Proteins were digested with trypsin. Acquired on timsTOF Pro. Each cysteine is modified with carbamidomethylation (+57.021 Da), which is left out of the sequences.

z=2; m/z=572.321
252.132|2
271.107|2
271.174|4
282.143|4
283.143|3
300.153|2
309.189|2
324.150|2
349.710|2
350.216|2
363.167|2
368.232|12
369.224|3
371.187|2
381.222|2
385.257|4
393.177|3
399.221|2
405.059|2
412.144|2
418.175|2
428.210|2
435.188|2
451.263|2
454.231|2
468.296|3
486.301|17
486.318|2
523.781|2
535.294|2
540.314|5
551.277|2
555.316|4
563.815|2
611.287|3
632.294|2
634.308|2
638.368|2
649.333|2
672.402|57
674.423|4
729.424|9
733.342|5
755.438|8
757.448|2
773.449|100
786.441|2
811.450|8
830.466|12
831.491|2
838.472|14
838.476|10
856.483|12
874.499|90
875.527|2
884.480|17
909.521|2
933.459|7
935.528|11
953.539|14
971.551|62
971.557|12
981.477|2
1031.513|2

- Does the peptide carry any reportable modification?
  No, there is none to report.

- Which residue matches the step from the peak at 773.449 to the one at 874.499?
  Here the gap is 101.050, a match for threonine (T) with its residue mass of 101.048.

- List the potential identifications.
  ATPTTVSTPLR 99%

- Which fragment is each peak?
  b3-H2O at 252.132; y2-NH3 at 271.174; internal TPT-H2O at 282.143; internal TPT at 300.153; y3-NH3 at 368.232; b4 at 371.187; y3 at 385.257; internal PTTV at 399.221; b5-H2O at 454.231; y4-H2O at 468.296; y4 at 486.301; y5-H2O at 555.316; p-NH3 2+ at 563.815; y6 at 672.402; y7-H2O at 755.438; y7 at 773.449; y8-H2O at 856.483; y8 at 874.499; y9-H2O at 953.539; y9 at 971.551

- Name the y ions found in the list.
  y3, y4, y6, y7, y8 and y9.